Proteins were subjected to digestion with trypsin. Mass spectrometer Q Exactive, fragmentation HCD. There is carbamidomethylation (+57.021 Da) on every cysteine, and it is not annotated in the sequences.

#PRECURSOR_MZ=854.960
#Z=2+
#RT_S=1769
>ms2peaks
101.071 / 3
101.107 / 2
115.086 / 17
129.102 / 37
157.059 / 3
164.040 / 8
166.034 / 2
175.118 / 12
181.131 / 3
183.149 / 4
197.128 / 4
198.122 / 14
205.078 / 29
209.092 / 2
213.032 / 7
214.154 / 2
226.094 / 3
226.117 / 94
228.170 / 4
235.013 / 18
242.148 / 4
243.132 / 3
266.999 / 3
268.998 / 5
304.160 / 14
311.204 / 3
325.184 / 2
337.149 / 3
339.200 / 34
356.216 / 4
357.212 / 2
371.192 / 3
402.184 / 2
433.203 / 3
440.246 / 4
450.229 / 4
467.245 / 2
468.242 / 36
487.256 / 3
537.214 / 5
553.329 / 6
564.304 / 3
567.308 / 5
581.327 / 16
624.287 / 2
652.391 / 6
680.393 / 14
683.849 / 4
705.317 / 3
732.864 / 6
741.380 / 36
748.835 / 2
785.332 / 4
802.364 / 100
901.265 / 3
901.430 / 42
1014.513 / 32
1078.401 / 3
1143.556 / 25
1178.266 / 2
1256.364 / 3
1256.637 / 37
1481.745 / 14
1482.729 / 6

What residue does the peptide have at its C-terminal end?
That is arginine (R).

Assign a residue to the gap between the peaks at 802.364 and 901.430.
The observed gap, 99.066, agrees with the residue mass of valine (V), 99.068.

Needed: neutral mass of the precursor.
(m/z − 1.00728) × 2 = 1707.905 Da.

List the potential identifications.
KVPQLEIVPNSAEER
ID confidence: 0.99
Close rivals: n/a

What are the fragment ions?
y1 +R	175.118
y2 +E	304.160
y3 +E	433.203
y6 +NSA	705.317
y7 +P	802.364
y8 +V	901.430
y9 +I	1014.513
y10 +E	1143.556
y11 +L	1256.637
y13 +PQ	1481.745
y13^2+	741.380
b2 +KV	228.170
y7-17	785.332
y12-18^2+	683.849
y13-17^2+	732.864
a1	101.107
int(VP)	197.128
int(PQ-28)	198.122
int(QL-28)	214.154
int(PQ)	226.117
int(QL)	242.148
int(LE)	243.132
int(VPQ)	325.184
int(PQL)	339.200
int(LEI)	356.216
int(QLE)	371.192
int(PQLE)	468.242
int(PQLEI)	581.327
int(PQLEIV)	680.393
imm(Q)	101.071

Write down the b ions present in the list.
b2.

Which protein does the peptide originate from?
Alpha-S1-casein (CSN1S1, P02662, Bos taurus), residues 120 to 134.